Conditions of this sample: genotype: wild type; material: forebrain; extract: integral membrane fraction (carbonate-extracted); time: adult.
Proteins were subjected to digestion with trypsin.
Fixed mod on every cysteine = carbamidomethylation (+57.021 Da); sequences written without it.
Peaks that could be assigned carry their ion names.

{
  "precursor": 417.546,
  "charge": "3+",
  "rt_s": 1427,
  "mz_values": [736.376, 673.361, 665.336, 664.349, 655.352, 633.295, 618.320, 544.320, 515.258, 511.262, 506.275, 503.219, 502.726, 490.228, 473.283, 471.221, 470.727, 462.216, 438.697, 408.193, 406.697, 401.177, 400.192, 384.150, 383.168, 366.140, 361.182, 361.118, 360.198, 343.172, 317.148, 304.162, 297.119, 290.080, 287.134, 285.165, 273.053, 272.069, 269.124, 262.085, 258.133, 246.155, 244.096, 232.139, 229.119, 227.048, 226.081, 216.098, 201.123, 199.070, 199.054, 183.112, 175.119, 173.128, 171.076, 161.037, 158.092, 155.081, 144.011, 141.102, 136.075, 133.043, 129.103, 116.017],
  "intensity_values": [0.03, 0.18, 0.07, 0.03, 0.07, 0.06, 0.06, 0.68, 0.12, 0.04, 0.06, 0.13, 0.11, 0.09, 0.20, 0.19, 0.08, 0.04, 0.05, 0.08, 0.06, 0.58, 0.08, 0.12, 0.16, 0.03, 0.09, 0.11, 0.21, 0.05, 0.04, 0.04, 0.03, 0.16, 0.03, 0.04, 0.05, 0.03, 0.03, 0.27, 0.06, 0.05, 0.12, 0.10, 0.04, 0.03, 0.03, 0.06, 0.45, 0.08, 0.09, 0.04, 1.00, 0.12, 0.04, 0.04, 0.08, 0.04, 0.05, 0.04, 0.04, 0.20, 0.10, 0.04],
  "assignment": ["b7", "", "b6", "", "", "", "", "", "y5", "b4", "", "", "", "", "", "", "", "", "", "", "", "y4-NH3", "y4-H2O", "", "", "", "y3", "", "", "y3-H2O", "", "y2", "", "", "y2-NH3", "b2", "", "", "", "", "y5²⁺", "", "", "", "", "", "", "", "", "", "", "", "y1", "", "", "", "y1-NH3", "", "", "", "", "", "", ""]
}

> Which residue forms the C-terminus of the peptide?
R (arginine).

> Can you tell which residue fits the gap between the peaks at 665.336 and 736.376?
Observed difference: 71.040. Matching residue: alanine (A). Residue mass: 71.037.

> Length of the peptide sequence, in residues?
12 residues in total.

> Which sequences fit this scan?
RQPEPGAPGGER
ID confidence: near certain

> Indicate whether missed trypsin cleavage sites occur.
Missed sites: 1, after R1.

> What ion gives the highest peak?
What appears at m/z 175.119 is y1, namely the last residue (R), charge 1+.

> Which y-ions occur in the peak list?
y1, y2, y3 and y5.